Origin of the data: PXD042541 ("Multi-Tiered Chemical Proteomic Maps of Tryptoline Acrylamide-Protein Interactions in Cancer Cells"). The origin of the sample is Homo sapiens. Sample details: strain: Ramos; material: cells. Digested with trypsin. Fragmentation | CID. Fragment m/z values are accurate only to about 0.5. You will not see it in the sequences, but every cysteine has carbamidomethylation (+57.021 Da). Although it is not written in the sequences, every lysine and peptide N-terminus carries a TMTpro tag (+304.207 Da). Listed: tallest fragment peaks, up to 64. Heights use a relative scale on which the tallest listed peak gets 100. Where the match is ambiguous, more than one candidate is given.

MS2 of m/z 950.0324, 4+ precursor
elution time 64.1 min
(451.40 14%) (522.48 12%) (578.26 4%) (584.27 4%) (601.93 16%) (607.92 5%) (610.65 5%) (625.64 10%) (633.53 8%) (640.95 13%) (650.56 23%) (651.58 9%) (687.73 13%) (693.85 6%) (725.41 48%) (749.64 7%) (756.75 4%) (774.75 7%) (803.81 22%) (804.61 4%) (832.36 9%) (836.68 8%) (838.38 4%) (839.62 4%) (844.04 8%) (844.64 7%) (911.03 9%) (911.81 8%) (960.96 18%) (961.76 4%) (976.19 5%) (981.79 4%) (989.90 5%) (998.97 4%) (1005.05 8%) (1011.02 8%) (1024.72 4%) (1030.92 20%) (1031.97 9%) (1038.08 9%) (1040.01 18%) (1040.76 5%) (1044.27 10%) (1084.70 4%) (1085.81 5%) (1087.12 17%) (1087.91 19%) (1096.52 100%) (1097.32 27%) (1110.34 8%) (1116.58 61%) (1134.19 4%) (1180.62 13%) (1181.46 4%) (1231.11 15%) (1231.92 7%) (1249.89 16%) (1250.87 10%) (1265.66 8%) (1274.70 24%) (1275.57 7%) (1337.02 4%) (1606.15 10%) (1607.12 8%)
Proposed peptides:
1) KQ(+0.98)EGPATQVDSAVGTLPATSPQSTSVQAK	50%
2) KQEGPATQ(+0.98)VDSAVGTLPATSPQSTSVQAK	40%
The doubt is over which residue is modified.
Protein match: Isoform 6 of Treacle protein (TCOF1, Q13428-6)
Precursor neutral mass: 3796.100 Da
Ion assignments (first sequence):
- y1, 451.40
- y2, 522.48
- y9^2, 625.64
- y3-NH3, 633.53
- y3, 650.56
- y3+i, 651.58
- b8^2, 725.41
- y4, 749.64
- y13^2, 803.81
- y5, 836.68
- b14^2, 989.90
- b15^2, 1040.01
- b16-H2O^2, 1087.91
- b16^2, 1096.52
- b18^2, 1180.62
- b19^2, 1231.11
- y9, 1249.89
- y9+i, 1250.87
- b20^2, 1274.70
- y13, 1606.15
- y13+i, 1607.12